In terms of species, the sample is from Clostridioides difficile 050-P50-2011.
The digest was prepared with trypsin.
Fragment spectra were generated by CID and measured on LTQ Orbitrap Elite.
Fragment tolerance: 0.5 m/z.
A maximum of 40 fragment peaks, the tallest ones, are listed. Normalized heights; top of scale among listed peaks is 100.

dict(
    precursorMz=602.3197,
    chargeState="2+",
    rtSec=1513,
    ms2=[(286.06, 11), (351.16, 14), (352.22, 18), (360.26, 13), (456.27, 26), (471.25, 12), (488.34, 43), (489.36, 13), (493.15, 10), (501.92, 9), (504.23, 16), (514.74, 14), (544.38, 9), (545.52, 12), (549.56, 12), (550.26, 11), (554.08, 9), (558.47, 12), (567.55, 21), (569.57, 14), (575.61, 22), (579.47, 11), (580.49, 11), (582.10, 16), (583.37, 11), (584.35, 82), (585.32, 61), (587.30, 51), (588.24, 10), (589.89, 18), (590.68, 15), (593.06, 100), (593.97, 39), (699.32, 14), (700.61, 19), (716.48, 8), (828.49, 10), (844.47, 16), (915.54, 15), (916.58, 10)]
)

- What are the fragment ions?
  y3 = 360.26 | y4 = 488.34 | y5 = 587.30 | y6 = 700.61 | y7 = 828.49 | y8 = 915.54 | y9²⁺ = 501.92 | b5 = 504.23 | b7 = 716.48 | b8 = 844.47 | y4-NH3 = 471.25 | b7-NH3 = 699.32 | prec-H2O²⁺ = 593.06 | y4 isotope = 489.36 | y5 isotope = 588.24 | y8 isotope = 916.58

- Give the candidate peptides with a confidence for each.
  SNSSQIVQNVK
Reliability: 99%